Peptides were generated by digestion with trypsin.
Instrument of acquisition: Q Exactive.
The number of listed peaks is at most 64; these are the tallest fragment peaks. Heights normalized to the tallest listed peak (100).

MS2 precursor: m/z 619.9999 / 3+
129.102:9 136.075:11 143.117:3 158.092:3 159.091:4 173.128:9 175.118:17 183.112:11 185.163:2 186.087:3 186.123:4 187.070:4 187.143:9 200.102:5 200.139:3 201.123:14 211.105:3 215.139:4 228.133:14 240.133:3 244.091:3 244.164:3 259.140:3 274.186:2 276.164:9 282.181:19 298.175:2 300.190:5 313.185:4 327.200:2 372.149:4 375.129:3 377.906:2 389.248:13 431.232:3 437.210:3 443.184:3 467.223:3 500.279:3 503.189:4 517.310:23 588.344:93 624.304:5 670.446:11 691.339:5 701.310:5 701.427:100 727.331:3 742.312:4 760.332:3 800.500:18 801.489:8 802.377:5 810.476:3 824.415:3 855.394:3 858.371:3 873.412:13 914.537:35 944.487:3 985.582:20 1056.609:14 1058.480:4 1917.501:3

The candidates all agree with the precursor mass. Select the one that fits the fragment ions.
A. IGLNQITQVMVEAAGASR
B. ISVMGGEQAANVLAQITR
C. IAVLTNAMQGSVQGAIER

Candidate B. Number of matched b and y ions: 1 for A, 16 for B and 1 for C.

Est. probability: 99%
Ion assignments:
* 158.092 = y1-NH3
* 173.128 = a2
* 175.118 = y1
* 183.112 = b2-H2O
* 186.087 = int. AN
* 186.123 = y3-H2O++
* 187.070 = int. GE
* 187.143 = int. IT-CO
* 200.102 = int. QA
* 201.123 = b2
* 215.139 = int. IT
* 244.091 = int. GGE
* 259.140 = y2-NH3
* 276.164 = y2
* 282.181 = b3-H2O
* 300.190 = b3
* 313.185 = int. LAQ
* 327.200 = int. NVL
* 372.149 = int. GGEQ
* 389.248 = y3
* 431.232 = b4
* 500.279 = y4-NH3
* 517.310 = y4
* 588.344 = y5
* 701.427 = y6
* 800.500 = y7
* 802.377 = b8
* 855.394 = b9-H2O
* 873.412 = b9
* 914.537 = y8
* 985.582 = y9
* 1056.609 = y10
* 1058.480 = b11